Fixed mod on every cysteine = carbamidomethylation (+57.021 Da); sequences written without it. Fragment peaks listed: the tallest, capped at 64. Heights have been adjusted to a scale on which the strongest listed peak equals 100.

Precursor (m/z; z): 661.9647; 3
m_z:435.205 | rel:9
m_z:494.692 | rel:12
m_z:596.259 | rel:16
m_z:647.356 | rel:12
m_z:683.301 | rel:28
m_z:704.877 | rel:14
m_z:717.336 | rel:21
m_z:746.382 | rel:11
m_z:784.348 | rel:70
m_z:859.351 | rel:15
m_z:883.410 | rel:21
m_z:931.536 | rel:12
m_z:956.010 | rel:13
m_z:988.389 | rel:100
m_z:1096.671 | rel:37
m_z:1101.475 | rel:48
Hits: {"CFAAHE[+14.0157]EEIVTSGYDNK": 0.20, "CFAAHEE[+14.0157]EIVTSGYDNK": 0.20, "something unlisted": 0.60}
The doubt is over which residue is modified.
Precursor neutral mass: 1982.872 Da
Assigned peaks under the best match: 494.692 = b8++, 596.259 = y5+, 683.301 = y6+, 784.348 = y7+, 859.351 = b7+, 883.410 = y8+, 988.389 = b8+, 1101.475 = b9+

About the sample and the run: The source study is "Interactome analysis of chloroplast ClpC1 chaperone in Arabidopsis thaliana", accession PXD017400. Organism of origin: Arabidopsis thaliana. Experimental condition: material: rosette leaf, StrepTactin affinity eluate. Proteolysis: trypsin. These spectra were measured on Q Exactive.